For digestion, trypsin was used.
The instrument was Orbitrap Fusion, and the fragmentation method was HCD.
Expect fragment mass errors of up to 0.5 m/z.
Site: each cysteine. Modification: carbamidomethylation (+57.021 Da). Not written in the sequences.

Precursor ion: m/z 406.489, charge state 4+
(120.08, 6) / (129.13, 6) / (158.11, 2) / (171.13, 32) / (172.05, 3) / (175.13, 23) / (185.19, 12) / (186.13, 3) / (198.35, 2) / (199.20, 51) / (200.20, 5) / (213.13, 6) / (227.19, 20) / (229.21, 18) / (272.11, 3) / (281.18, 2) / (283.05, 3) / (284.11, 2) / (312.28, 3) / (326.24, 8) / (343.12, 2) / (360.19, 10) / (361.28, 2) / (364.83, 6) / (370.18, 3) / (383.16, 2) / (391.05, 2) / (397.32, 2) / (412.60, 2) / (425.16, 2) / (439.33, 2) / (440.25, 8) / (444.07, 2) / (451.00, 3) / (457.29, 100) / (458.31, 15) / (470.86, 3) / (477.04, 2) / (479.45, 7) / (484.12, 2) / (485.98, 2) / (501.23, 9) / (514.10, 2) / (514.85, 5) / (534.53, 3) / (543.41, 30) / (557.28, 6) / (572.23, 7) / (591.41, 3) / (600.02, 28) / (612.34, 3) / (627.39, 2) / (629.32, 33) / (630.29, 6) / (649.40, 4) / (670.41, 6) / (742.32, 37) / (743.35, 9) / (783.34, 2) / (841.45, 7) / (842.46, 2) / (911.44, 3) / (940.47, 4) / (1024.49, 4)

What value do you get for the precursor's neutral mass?
The calculation (m/z − 1.00728) × 4 returns 1621.927 Da.

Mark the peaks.
457.29 -> y4; 199.20 -> a2; 543.41 -> y11²⁺; 600.02 -> y12²⁺; 175.13 -> y1; 227.19 -> b2; 229.21 -> y4²⁺; 458.31 -> y4 iso1; 360.19 -> y3; 440.25 -> y4-NH3; 326.24 -> b3; 479.45 -> y9²⁺; 572.23 -> y5; 364.83 -> y6²⁺; 514.85 -> y10²⁺; 940.47 -> y9-NH3; 397.32 -> a4; 361.28 -> y3 iso1

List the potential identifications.
LIVVIGAGGDRDPGKR - almost certain, 99%

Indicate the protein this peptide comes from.
UDP-N-acetylmuramoyl-L-alanyl-D-glutamate--2,6-diaminopimelate ligase (murE, A0ABU5LRV7, Sphingomonas sanguinis), residues 367 to 382.

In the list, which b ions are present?
b2 and b3.

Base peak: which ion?
m/z 457.29 is due to y4, that is, the last 4 residues (PGKR), charge 1+.